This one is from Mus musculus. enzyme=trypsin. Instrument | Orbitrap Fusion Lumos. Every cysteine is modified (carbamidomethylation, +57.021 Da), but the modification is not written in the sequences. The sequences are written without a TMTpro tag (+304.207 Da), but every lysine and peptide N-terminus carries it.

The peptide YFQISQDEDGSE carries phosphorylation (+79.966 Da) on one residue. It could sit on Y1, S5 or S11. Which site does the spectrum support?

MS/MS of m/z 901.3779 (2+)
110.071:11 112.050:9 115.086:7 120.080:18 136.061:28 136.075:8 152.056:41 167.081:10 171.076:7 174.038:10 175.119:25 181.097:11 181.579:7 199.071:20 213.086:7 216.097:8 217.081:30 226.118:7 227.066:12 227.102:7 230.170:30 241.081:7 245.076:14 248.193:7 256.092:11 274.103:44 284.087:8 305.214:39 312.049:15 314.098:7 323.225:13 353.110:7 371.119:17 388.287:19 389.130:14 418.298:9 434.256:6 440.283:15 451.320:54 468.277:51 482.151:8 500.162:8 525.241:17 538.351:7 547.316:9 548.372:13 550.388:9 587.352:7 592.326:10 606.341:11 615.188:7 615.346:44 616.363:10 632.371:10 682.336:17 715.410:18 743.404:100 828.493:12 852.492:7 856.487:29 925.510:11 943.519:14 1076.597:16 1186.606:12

The modification resides on S11; written in full, YFQISQDEDGS[+79.9663]E. Putting the modification on S11 matches b5 at 943.519 and b7 at 1186.606; putting it on S5 does not. For b1 at 468.277, b2 at 615.346 and b3 at 743.404, S11 gives a match and placement on Y1 gives none.

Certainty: very high, 99%
Peak identities: F immonium = 120.080; Y immonium = 136.075; y2-H3PO4 = 217.081; y3-H3PO4 = 274.103; cleaved tag = 305.214; y4-H3PO4 = 389.130; a1 = 440.283; b1 = 468.277; a2 = 587.352; b2 = 615.346; a3 = 715.410; b3 = 743.404; a4 = 828.493; b4 = 856.487; b5-H2O = 925.510; b5 = 943.519; b7 = 1186.606